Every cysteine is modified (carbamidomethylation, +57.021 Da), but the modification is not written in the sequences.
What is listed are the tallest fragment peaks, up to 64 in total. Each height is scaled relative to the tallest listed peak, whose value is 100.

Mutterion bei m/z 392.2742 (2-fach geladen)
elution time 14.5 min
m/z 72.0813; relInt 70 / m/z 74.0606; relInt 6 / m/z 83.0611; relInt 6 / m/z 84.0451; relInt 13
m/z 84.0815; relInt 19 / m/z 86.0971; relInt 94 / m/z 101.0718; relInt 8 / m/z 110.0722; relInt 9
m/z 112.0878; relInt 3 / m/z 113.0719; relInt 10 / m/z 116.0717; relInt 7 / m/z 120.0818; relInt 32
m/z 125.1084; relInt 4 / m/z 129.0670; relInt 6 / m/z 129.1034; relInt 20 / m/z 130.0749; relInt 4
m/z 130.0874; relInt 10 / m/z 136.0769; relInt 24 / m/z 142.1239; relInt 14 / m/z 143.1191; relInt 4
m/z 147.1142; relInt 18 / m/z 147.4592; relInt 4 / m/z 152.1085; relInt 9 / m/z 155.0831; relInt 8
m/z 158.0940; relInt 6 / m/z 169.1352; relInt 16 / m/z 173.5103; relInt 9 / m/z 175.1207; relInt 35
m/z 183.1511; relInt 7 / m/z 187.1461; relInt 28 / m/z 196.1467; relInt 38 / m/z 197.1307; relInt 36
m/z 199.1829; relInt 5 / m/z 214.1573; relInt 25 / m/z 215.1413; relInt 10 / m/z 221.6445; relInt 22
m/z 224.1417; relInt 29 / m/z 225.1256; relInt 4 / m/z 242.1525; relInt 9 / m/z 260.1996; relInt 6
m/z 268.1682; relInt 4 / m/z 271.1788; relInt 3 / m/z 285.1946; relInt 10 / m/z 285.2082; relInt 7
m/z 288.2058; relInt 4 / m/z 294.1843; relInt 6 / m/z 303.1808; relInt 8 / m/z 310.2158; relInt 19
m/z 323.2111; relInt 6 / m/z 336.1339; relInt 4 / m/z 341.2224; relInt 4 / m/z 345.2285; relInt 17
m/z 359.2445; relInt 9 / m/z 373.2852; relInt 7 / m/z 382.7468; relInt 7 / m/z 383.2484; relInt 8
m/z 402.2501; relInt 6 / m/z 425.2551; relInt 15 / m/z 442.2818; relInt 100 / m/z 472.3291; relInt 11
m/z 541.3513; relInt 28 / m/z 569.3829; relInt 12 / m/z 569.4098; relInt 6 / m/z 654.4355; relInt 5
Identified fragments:
147.1142 y1
260.1996 y2
373.2852 y3
569.4098 y5
285.2082 y5++
215.1413 b2
129.1034 y1-H2O
130.0874 y1-NH3
197.1307 b2-H2O
294.1843 b3-H2O
187.1461 a2
310.2158 internal-PVL
72.0813 imm V
74.0606 imm T
84.0815 imm K-NH3
86.0971 imm L/I
Call: LTPVLIK (90%)
Monoisotopic mass: 782.5266 Da
Precursor error: +9.3 ppm
Share of listed intensity explained: 36%
Cleavages seen: 4 of 6
Protein match: Glycylpeptide N-tetradecanoyltransferase (NMT1, P14743)
Position in protein: 182-188
Stretches of unproven order: L1-T2, P3-V4

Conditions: This sample is of Saccharomyces cerevisiae origin. The sample: method: nano C18 LC, Orbitrap Fusion DDA, label-free. The protease here was trypsin. Fragmentation used: HCD.